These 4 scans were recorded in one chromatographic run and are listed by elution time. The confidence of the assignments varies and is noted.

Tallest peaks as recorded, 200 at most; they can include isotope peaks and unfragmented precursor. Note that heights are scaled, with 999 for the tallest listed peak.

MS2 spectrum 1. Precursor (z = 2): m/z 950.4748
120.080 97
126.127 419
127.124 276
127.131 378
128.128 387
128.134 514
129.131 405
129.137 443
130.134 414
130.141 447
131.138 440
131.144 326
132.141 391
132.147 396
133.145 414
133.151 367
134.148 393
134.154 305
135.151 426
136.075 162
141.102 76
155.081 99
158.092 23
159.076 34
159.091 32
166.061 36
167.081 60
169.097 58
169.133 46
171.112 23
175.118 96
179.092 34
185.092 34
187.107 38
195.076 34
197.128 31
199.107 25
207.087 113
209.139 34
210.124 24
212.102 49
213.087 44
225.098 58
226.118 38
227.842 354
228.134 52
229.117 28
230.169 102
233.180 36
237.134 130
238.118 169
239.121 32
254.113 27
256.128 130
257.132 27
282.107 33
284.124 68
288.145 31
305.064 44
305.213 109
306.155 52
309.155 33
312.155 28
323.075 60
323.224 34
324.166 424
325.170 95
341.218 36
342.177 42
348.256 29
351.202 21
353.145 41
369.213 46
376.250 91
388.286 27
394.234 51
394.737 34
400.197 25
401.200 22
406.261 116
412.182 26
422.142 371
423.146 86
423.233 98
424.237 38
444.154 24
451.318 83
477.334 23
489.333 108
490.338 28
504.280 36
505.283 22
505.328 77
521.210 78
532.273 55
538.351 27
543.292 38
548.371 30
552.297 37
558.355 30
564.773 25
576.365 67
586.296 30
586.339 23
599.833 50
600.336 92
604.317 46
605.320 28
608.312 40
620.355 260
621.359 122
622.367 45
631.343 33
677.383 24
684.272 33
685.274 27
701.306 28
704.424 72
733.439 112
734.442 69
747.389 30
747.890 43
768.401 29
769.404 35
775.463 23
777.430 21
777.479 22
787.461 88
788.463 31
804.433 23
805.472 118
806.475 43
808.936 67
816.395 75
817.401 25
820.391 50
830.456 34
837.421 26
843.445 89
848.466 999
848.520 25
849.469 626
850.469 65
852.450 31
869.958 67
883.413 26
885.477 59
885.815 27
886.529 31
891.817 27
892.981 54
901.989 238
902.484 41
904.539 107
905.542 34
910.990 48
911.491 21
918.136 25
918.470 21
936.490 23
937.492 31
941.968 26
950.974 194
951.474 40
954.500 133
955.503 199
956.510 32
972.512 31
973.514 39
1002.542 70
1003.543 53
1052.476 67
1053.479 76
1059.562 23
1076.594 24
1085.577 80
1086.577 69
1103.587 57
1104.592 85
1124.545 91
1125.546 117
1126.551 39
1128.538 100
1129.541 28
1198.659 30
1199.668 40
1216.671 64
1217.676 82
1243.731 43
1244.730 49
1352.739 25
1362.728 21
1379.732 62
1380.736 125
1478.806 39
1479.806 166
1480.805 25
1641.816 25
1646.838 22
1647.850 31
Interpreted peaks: 422.142: y3+ | 521.210: y4+ | 684.272: y5+ | 1052.476: y9+ | 406.261: b1+ | 505.328: b2+ | 620.355: b3+ | 733.439: b4+ | 848.466: b5+ | 1002.542: b7+ | 1103.587: b8+ | 1216.671: b9+ | 1379.732: b10+ | 1478.806: b11+ | 187.107: y2-H3PO4+ | 324.166: y3-H3PO4+ | 423.233: y4-H3PO4+ | 586.296: y5-H3PO4+ | 954.500: y9-H3PO4+ | 830.456: b5-H2O+ | 1085.577: b8-H2O+ | 1198.659: b9-H2O+ | 477.334: a2+ | 238.118: PGT-H2O internal | 256.128: PGT internal | 369.213: PGTL internal | 400.197: YVH internal | 532.273: PGTLY internal | 631.343: PGTLYV internal | 136.075: Imm-Y | 305.213: intact tag | 126.127: reporter | 127.124: reporter | 127.131: reporter | 128.128: reporter | 128.134: reporter | 129.131: reporter | 129.137: reporter | 130.134: reporter | 130.141: reporter | 131.138: reporter | 131.144: reporter | 132.141: reporter | 132.147: reporter | 133.145: reporter | 133.151: reporter | 134.148: reporter | 134.154: reporter | 135.151: reporter | 239.121: PGT-H2O internal M+1 | 257.132: PGT internal M+1 | 325.170: y3-H3PO4+ M+1 | 423.146: y3+ M+1 | 424.237: y4-H3PO4+ M+1 | 621.359: b3+ M+1 | 622.367: b3+ M+2 | 685.274: y5+ M+1 | 734.442: b4+ M+1 | 849.469: b5+ M+1 | 850.469: b5+ M+2 | 1003.543: b7+ M+1 | 1053.479: y9+ M+1 | 1086.577: b8-H2O+ M+1 | 1199.668: b9-H2O+ M+1 | 1217.676: b9+ M+1
Potential peptides: {"(+304.21)-TVDLDPGTLYVHS(+79.97)V": "confident"}
Bond coverage: 10 of 13; Protein match: Cationic amino acid transporter 3 (SLC7A3, Q8WY07); Location: 606-619; Organism: Homo sapiens

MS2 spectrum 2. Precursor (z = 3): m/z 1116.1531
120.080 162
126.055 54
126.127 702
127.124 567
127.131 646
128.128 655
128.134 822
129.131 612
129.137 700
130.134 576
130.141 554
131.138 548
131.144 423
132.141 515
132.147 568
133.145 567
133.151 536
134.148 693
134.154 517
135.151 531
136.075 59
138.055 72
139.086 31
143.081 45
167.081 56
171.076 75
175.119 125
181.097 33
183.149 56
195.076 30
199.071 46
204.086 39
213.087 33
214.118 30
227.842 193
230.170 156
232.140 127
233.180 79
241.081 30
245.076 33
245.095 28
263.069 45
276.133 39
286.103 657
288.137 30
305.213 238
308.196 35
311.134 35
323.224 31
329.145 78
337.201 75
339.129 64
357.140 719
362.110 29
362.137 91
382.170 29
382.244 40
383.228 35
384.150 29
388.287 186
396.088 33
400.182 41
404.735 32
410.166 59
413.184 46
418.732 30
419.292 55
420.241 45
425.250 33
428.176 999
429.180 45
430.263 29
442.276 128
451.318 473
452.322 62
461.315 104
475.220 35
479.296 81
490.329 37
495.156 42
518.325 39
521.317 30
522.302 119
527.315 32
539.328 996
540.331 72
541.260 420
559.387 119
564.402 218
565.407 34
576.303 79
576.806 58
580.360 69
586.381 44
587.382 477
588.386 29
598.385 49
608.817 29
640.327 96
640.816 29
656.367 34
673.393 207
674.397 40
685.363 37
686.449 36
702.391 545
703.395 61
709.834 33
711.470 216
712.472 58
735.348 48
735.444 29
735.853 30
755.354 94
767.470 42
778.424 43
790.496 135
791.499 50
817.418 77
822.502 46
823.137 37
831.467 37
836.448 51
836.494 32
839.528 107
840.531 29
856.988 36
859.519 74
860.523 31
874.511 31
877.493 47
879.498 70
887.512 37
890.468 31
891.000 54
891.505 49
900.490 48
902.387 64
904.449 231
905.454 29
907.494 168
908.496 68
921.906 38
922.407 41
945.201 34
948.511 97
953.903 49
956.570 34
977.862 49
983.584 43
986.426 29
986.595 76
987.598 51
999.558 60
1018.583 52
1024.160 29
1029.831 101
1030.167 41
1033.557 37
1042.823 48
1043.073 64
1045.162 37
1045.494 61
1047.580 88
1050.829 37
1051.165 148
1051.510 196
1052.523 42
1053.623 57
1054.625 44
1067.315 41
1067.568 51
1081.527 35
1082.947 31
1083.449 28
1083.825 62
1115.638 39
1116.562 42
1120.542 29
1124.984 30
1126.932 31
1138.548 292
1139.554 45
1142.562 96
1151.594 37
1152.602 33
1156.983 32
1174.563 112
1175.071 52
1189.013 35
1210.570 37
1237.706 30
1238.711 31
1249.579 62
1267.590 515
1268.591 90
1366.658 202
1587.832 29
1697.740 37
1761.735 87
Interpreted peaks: 451.318: y1+ | 564.402: y2+ | 711.470: y3+ | 839.528: y4+ | 986.595: y5+ | 461.315: b1+ | 673.393: b3+ | 337.201: b3++ | 836.448: b4+ | 418.732: b4++ | 907.494: b5+ | 640.816: b8++ | 822.502: y4-NH3+ | 656.367: b3-NH3+ | 890.468: b5-NH3+ | 879.498: a5+ | 120.080: Imm-F | 136.075: Imm-Y | 305.213: intact tag | 126.127: reporter | 127.124: reporter | 127.131: reporter | 128.128: reporter | 128.134: reporter | 129.131: reporter | 129.137: reporter | 130.134: reporter | 130.141: reporter | 131.138: reporter | 131.144: reporter | 132.141: reporter | 132.147: reporter | 133.145: reporter | 133.151: reporter | 134.148: reporter | 134.154: reporter | 135.151: reporter | 452.322: y1+ M+1 | 565.407: y2+ M+1 | 674.397: b3+ M+1 | 712.472: y3+ M+1 | 840.531: y4+ M+1 | 908.496: b5+ M+1 | 987.598: y5+ M+1
Potential peptides: {"(+304.21)-RPDYAPM(+15.99)ES(+79.97)S(+79.97)DEEDEEFQFIK(+304.21)": "confident"}
Bond coverage: 10 of 20; Protein match: Microfibrillar-associated protein 1 (MFAP1, P55081); Location: 44-64; Organism: Homo sapiens

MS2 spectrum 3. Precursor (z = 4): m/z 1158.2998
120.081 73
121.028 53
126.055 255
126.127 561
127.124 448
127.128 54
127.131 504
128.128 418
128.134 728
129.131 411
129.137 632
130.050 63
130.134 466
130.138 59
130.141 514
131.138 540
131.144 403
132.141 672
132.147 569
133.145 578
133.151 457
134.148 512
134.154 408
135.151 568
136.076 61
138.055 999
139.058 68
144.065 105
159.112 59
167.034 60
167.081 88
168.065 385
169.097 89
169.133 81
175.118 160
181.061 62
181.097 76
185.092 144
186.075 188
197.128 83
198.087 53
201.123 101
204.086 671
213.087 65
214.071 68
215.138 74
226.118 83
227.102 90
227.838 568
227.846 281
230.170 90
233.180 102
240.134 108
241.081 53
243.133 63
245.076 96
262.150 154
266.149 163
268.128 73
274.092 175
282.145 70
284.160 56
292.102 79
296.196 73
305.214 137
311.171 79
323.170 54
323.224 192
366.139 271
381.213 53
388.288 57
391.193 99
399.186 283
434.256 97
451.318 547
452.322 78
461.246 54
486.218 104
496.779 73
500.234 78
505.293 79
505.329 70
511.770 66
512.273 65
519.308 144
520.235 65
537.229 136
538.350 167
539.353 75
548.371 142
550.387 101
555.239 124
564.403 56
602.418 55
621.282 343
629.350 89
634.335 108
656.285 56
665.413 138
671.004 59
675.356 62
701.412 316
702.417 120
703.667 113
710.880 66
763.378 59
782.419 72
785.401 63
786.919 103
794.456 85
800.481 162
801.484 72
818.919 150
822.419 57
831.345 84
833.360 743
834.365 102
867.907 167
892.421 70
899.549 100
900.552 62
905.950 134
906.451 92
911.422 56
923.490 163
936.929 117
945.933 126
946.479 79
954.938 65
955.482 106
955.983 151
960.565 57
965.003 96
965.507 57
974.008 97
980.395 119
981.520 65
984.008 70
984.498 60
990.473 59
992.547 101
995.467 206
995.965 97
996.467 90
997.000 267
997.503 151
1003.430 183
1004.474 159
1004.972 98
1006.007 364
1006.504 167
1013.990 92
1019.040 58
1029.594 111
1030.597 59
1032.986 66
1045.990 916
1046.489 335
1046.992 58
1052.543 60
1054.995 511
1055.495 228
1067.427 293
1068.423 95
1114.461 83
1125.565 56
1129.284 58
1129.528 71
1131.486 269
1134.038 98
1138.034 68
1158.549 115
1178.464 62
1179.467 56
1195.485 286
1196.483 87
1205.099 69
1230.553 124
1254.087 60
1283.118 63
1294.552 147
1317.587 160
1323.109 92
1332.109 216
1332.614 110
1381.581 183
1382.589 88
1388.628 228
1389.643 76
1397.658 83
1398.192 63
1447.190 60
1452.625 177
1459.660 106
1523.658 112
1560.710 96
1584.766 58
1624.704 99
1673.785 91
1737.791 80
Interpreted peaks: 175.118: y1+ | 262.150: y2+ | 391.193: y3+ | 520.235: y4+ | 621.282: y5+ | 833.360: y7+ | 980.395: y8+ | 1067.427: y9+ | 1195.485: y10+ | 1294.552: y11+ | 1381.581: y12+ | 1452.625: y13+ | 1523.658: y14+ | 1624.704: y15+ | 1737.791: y16+ | 519.308: b2+ | 992.547: b6+ | 496.779: b6++ | 867.907: b12++ | 911.422: b13++ | 954.938: b14++ | 1004.474: b15++ | 1054.995: b16++ | 1254.087: b20++ | 1397.658: b23++ | 1447.190: b24++ | 1003.430: y9-CH4SO+ | 1131.486: y10-CH4SO+ | 1178.464: y10-NH3+ | 1230.553: y11-CH4SO+ | 1317.587: y12-CH4SO+ | 1388.628: y13-CH4SO+ | 1459.660: y14-CH4SO+ | 1560.710: y15-CH4SO+ | 1673.785: y16-CH4SO+ | 629.350: b9-H3PO4++ | 710.880: b10-H3PO4++ | 818.919: b12-H3PO4++ | 905.950: b14-H3PO4++ | 945.933: b14-H2O++ | 955.482: b15-H3PO4++ | 995.467: b15-H2O++ | 1006.007: b16-H3PO4++ | 1045.990: b16-H2O++ | 1138.034: b18-H2O++ | 1205.099: b20-H3PO4++ | 1332.109: b22-H2O++ | 1398.192: b24-H3PO4++ | 266.149: PSV-H2O internal | 284.160: PSV internal | 399.186: PSVD internal | 486.218: PSVDS internal | 136.076: Imm-Y | 305.214: intact tag | 126.127: reporter | 127.124: reporter | 127.128: reporter | 127.131: reporter | 128.128: reporter | 128.134: reporter | 129.131: reporter | 129.137: reporter | 130.134: reporter | 130.138: reporter | 130.141: reporter | 131.138: reporter | 131.144: reporter | 132.141: reporter | 132.147: reporter | 133.145: reporter | 133.151: reporter | 134.148: reporter | 134.154: reporter | 135.151: reporter | 834.365: y7+ M+1 | 906.451: b14-H3PO4++ M+1 | 955.983: b15-H3PO4++ M+1 | 995.965: b15-H2O++ M+1 | 996.467: b15-H2O++ M+2 | 1004.972: b15++ M+1 | 1006.504: b16-H3PO4++ M+1 | 1046.489: b16-H2O++ M+1 | 1046.992: b16-H2O++ M+2 | 1055.495: b16++ M+1 | 1068.423: y9+ M+1 | 1179.467: y10-NH3+ M+1 | 1196.483: y10+ M+1 | 1332.614: b22-H2O++ M+1 | 1382.589: y12+ M+1
Potential peptides: {"(+304.21)-VDM(+15.99)GLRPVS(+79.97)YTDSSVTPSVDSSIVLTAASVQSM(+15.99)PDTEESR": "fairly confident"}
Bond coverage: 24 of 39; Protein match: Rho guanine nucleotide exchange factor TIAM1 (TIAM1, Q13009); Location: 94-133; Organism: Homo sapiens

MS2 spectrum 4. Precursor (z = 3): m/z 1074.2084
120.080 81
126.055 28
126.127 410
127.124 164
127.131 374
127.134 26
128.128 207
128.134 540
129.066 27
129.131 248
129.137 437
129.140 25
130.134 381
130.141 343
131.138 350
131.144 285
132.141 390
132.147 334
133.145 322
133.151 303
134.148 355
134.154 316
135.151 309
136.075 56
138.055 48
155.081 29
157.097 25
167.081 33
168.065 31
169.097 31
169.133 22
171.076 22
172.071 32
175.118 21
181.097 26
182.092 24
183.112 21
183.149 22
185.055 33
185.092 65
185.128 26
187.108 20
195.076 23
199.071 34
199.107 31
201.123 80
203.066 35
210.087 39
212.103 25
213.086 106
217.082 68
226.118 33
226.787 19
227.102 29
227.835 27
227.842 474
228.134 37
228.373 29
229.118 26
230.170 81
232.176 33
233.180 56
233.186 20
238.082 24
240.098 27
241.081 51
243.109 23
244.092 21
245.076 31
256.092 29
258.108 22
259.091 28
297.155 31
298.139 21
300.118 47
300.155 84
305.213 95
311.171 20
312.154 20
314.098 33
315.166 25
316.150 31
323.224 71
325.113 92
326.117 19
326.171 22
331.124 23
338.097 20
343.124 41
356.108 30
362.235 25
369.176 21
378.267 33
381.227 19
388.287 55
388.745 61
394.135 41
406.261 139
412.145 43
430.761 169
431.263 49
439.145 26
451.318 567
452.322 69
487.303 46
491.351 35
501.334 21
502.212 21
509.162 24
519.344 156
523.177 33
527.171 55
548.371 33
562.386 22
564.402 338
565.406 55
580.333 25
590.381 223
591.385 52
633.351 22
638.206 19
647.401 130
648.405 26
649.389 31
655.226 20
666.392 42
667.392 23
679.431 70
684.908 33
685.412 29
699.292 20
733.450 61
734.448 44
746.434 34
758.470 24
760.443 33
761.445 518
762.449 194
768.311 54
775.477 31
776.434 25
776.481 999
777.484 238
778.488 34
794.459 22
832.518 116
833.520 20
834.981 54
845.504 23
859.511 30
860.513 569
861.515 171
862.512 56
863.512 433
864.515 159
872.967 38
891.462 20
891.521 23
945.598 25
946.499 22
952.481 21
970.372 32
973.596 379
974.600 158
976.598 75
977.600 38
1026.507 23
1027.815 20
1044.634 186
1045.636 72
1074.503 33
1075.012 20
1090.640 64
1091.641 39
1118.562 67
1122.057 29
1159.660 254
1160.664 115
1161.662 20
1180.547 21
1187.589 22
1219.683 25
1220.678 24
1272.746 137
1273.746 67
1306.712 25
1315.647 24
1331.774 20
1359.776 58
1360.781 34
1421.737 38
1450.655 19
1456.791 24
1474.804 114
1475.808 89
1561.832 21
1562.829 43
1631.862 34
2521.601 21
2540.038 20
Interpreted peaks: 451.318: y1+ | 564.402: y2+ | 679.431: y3+ | 776.481: y4+ | 388.745: y4++ | 863.512: y5+ | 976.598: y6+ | 1090.640: y7+ | 1219.683: y8+ | 1306.712: y9+ | 1421.737: y10+ | 406.261: b1+ | 519.344: b2+ | 590.381: b3+ | 647.401: b4+ | 761.445: b5+ | 860.513: b6+ | 973.596: b7+ | 1044.634: b8+ | 1159.660: b9+ | 1272.746: b10+ | 1359.776: b11+ | 1474.804: b12+ | 758.470: y4-H2O+ | 845.504: y5-H2O+ | 501.334: b2-H2O+ | 1456.791: b12-H2O+ | 378.267: a1+ | 491.351: a2+ | 562.386: a3+ | 733.450: a5+ | 832.518: a6+ | 945.598: a7+ | 1331.774: a11+ | 129.066: AG internal | 157.097: SP-CO internal | 167.081: SP-H2O internal | 172.071: GN internal | 183.112: LS-H2O internal | 185.055: SD-H2O internal | 185.092: SP internal | 185.128: LA internal | 199.071: SE-H2O internal | 201.123: LS internal | 203.066: SD internal | 213.086: PD internal | 217.082: SE internal | 228.134: NL internal | 229.118: DL internal | 243.109: AGN internal | 244.092: EN internal | 297.155: NLS-H2O internal | 298.139: DLS-H2O internal | 300.118: SPD internal | 300.155: IAD internal | 315.166: NLS internal | 316.150: DLS internal | 326.171: PDI internal | 331.124: SEN internal | 305.213: intact tag | 126.127: reporter | 127.124: reporter | 127.131: reporter | 127.134: reporter | 128.128: reporter | 128.134: reporter | 129.131: reporter | 129.137: reporter | 129.140: reporter | 130.134: reporter | 130.141: reporter | 131.138: reporter | 131.144: reporter | 132.141: reporter | 132.147: reporter | 133.145: reporter | 133.151: reporter | 134.148: reporter | 134.154: reporter | 135.151: reporter | 452.322: y1+ M+1 | 565.406: y2+ M+1 | 591.385: b3+ M+1 | 648.405: b4+ M+1 | 734.448: a5+ M+1 | 762.449: b5+ M+1 | 777.484: y4+ M+1 | 778.488: y4+ M+2 | 833.520: a6+ M+1 | 861.515: b6+ M+1 | 862.512: b6+ M+2 | 864.515: y5+ M+1 | 974.600: b7+ M+1 | 977.600: y6+ M+1 | 1045.636: b8+ M+1 | 1091.641: y7+ M+1 | 1160.664: b9+ M+1 | 1161.662: b9+ M+2 | 1220.678: y8+ M+1 | 1273.746: b10+ M+1 | 1360.781: b11+ M+1 | 1475.808: b12+ M+1
Potential peptides: {"(+304.21)-TLAGNVIADLSDS(+79.97)SADSENLSPDIK(+304.21)": "tentative", "(+304.21)-TLAGNVIADLSDSS(+79.97)ADSENLSPDIK(+304.21)": "tentative", "(+304.21)-TLAGNVIADLSDSSADS(+79.97)ENLSPDIK(+304.21)": "doubtful"}
Positional isomers that this scan does not fully resolve.
Protein match: NEDD4-binding protein 1 (N4BP1, O75113); Location: 315-339; Organism: Homo sapiens

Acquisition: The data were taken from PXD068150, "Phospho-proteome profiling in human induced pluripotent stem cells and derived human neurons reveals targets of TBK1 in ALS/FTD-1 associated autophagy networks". Organism: Homo sapiens. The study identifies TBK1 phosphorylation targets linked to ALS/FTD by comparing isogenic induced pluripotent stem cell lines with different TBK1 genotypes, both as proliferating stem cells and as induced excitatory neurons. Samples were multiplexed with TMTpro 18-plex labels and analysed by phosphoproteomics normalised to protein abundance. Experimental condition: method: TMTpro 18-plex, Orbitrap HCD MS2. The proteins were cleaved with trypsin. The fragments were produced by HCD.